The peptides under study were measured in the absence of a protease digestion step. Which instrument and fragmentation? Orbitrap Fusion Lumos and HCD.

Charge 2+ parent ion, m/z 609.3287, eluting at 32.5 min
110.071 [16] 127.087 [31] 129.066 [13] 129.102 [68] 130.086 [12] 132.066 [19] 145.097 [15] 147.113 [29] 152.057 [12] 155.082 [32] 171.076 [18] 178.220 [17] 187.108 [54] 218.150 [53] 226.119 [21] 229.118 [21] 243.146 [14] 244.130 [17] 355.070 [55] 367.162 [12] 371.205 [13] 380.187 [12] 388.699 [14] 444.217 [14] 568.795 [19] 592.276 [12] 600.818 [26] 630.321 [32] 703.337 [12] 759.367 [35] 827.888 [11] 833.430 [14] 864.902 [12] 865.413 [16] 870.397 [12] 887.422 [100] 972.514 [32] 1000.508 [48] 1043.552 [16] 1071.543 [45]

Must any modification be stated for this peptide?
Negative.

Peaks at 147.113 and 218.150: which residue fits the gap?
Difference 71.037, in line with alanine (A) (residue mass 71.037).

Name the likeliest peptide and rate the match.
RSLGSEEQIAK
Posterior probability: 99%
Close rivals: none

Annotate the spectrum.
129.102 (y1-H2O); 130.086 (y1-NH3); 147.113 (y1); 218.150 (y2); 380.187 (b7++); 444.217 (b8++); 600.818 (prec-NH3++); 630.321 (b6); 759.367 (b7); 870.397 (b8-NH3); 887.422 (b8); 972.514 (a9); 1000.508 (b9); 1043.552 (a10); 1071.543 (b10)

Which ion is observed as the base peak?
For m/z 887.422, the assignment is b8: the first 8 residues (RSLGSEEQ), charge 1+.

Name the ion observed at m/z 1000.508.
That peak, m/z 1000.508, is b9: the first 9 residues (RSLGSEEQI), charge 1+.

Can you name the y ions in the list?
y1 and y2.

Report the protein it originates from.
Peroxisomal acyl-coenzyme A oxidase 2 (ACOX2, Q99424), residues 127 to 137.